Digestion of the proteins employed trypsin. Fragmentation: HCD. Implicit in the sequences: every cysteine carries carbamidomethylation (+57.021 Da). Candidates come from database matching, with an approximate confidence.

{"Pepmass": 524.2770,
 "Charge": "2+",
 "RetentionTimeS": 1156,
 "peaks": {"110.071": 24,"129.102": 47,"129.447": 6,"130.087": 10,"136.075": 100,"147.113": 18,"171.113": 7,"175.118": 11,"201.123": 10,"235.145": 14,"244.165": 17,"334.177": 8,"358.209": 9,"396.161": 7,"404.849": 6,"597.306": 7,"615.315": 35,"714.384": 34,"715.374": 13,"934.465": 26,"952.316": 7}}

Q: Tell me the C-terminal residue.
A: K = lysine.

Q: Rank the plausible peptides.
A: LGYVEQNPK (99%)

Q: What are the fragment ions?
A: 129.102 = y1-H2O+ | 130.087 = y1-NH3+ | 136.075 = imm. Y | 147.113 = y1+ | 171.113 = b2+ | 244.165 = y2+ | 334.177 = b3+ | 358.209 = y3+ | 597.306 = y5-H2O+ | 615.315 = y5+ | 714.384 = y6+ | 934.465 = y8+

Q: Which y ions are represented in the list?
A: y1, y2, y3, y5, y6 and y8.

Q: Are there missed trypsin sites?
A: Missed sites: 0.

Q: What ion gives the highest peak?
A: The ion observed at m/z 136.075 is imm. Y. It represents the immonium ion of tyrosine.

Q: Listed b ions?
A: b2 and b3.